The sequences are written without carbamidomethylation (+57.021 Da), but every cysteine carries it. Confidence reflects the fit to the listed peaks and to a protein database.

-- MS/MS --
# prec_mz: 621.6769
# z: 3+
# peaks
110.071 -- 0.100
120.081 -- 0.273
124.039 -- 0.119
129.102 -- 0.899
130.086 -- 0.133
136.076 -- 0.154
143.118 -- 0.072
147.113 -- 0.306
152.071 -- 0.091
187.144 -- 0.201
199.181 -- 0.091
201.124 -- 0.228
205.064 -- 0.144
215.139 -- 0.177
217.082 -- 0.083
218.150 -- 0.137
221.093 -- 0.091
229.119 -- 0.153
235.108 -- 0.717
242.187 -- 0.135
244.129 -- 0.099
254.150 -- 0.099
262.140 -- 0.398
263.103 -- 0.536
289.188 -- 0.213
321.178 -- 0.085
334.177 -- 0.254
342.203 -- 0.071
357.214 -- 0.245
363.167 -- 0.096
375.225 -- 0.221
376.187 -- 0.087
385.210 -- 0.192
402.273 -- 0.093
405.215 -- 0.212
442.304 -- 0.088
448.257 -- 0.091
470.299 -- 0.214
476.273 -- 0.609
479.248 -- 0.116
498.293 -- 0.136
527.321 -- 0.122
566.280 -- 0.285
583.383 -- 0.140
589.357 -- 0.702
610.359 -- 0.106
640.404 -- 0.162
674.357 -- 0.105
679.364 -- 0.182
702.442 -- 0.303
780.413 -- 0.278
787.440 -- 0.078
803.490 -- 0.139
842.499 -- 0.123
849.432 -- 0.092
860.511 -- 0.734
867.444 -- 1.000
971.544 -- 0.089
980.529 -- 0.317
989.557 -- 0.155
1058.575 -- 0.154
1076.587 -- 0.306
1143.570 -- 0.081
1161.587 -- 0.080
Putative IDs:
1. IKDILGM[+15.9949]SEGTIITLDK (almost certain, 99%)
Modified residues: oxidation on M7
Chemical formula: C81H143N19O28S
Monoisotopic mass: 1862.0071 Da
Bonds covered: 15 of 16
Neutral mass: 1862.009 Da
Residues the ladder does not order: I1-K2
Peak labels: y1-H2O at 129.10; y8 at 860.51; y5 at 589.36; y4 at 476.27; y2 at 262.14; y10 at 1076.59; y1 at 147.11; y6 at 702.44; b3 at 357.21; int DI-CO at 201.12; y3 at 375.23; b4 at 470.30; int TI-CO at 187.14; int TI at 215.14; b6 at 640.40; y9 at 989.56; y10-H2O at 1058.58; int DI at 229.12; int GM[+15.9949] at 205.06; b5 at 583.38; y7 at 803.49; b2 at 242.19; y1-NH3 at 130.09; y8-H2O at 842.50; y2-H2O at 244.13; y9-H2O at 971.54; a4 at 442.30; int SE at 217.08; b11-H2O at 1143.57; b11 at 1161.59; b7 at 787.44; int DIL at 342.20

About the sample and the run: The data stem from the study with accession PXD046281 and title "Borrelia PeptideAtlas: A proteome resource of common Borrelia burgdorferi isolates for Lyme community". organism=Borreliella burgdorferi. Experimental condition: run type: fraction series; strain: B31-5A4; extract: total proteome, high pH reversed-phase fractionation; fraction: fraction 6.